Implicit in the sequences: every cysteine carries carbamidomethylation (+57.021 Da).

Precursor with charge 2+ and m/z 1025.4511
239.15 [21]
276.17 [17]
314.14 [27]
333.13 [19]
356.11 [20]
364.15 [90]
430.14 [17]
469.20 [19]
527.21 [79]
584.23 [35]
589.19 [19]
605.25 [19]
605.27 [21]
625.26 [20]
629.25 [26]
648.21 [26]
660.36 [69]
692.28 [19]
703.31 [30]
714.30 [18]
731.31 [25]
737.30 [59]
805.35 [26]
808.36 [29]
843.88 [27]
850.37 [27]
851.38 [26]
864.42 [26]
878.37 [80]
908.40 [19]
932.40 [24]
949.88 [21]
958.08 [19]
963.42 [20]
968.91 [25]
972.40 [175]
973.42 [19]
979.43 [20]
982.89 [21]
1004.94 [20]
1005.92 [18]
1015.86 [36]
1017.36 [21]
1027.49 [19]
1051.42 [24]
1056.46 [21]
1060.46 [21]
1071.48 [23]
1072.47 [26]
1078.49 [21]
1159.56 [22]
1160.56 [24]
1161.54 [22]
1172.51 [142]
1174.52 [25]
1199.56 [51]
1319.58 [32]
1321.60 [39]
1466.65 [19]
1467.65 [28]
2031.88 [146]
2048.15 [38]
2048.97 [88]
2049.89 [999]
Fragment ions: 364.15 = b3, 527.21 = b4, 584.23 = b5, 625.26 = y5-NH3, 703.31 = a6, 731.31 = b6, 843.88 = y14²⁺, 878.37 = b7, 908.40 = y15²⁺, 972.40 = y8, 979.43 = b8, 1060.46 = b9-H2O, 1071.48 = y9, 1072.47 = y9+i, 1078.49 = b9, 1172.51 = y10, 1319.58 = y11, 1466.65 = y12, 1467.65 = y12+i, 2049.89 = parent
Shortlist:
* YAEYGFFTVSNEMNSYK - 99%
PTMs: none
Calculated monoisotopic mass: 2048.8826 Da
Error: +2.5 ppm
Residues the ladder does not order: Y1-A2, S10-K17

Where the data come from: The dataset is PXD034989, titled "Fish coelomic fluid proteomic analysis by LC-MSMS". Proteolysis: trypsin. The spectra were recorded on timsTOF Pro.